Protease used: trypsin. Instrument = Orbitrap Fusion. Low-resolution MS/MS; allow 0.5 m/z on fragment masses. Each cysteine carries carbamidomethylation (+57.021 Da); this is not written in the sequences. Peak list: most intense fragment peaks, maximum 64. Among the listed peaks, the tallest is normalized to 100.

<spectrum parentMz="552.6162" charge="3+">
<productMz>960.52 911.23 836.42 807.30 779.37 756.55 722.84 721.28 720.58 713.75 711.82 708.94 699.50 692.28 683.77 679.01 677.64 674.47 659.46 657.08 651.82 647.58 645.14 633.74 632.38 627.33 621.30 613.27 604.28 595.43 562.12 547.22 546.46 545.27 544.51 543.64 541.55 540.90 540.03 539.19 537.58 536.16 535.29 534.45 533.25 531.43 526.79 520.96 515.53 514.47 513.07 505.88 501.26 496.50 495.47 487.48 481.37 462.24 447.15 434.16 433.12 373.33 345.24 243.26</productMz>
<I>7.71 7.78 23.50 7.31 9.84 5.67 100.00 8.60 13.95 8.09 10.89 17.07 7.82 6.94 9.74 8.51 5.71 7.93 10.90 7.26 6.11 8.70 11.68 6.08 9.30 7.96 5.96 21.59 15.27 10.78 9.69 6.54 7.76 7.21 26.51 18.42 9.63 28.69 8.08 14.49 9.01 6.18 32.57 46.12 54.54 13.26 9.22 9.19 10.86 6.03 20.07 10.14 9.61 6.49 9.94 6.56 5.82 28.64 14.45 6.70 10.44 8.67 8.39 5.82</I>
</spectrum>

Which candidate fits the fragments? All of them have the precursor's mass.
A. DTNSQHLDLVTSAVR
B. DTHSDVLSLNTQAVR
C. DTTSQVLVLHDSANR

A.

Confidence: firm, 99%
Peak identities:
y3	345.24
y7^2+	373.33
y9^2+	487.48
b9^2+	513.07
y14^3+	514.47
y5	533.25
b11^2+	613.27
y6	632.38
y13^2+	720.58
b8	911.23